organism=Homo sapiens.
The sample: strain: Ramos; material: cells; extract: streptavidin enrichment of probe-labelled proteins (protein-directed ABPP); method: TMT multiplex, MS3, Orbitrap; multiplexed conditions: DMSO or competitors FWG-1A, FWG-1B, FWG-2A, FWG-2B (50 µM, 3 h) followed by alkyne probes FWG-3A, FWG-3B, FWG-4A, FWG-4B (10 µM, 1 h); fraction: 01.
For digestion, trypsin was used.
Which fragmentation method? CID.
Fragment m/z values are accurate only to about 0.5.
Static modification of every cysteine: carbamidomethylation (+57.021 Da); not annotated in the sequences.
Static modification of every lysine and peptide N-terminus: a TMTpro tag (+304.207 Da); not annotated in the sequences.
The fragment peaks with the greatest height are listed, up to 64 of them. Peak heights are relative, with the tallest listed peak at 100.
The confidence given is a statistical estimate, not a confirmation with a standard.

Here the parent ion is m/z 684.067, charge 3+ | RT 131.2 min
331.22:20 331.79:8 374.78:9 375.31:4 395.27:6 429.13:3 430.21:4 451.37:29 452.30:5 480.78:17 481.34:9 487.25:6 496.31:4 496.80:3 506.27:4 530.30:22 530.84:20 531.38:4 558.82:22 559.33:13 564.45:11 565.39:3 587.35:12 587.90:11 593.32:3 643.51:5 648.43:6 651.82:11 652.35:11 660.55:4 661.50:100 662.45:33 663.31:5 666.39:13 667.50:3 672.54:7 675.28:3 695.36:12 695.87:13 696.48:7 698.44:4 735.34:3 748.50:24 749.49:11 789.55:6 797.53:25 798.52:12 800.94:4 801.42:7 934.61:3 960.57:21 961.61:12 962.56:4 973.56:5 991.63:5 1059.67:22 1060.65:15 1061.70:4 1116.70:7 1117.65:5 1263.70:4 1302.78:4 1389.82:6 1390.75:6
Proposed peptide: VFFVYVGGESPLK (99%)
Mods: only the fixed ones
Cleavages seen: 10 of 12
Species: Homo sapiens
Neutral mass: 2049.179 Da
Order not fixed by the main ion series: V1-F3
Peak assignments: [(451.37, "y_1"), (564.45, "y_2"), (661.50, "y_3"), (331.22, "y_3++"), (748.50, "y_4"), (374.78, "y_4++"), (934.61, "y_6"), (991.63, "y_7"), (496.31, "y_7++"), (698.44, "b_3"), (797.53, "b_4"), (960.57, "b_5"), (480.78, "b_5++"), (1059.67, "b_6"), (530.30, "b_6++"), (1116.70, "b_7"), (558.82, "b_7++"), (587.35, "b_8++"), (1302.78, "b_9"), (651.82, "b_9++"), (1389.82, "b_10"), (695.87, "b_10++"), (973.56, "y_7-H2O"), (452.30, "y_1 isotope"), (565.39, "y_2 isotope"), (662.45, "y_3 isotope"), (749.49, "y_4 isotope"), (798.52, "b_4 isotope"), (961.61, "b_5 isotope"), (1060.65, "b_6 isotope"), (1117.65, "b_7 isotope"), (1390.75, "b_10 isotope")]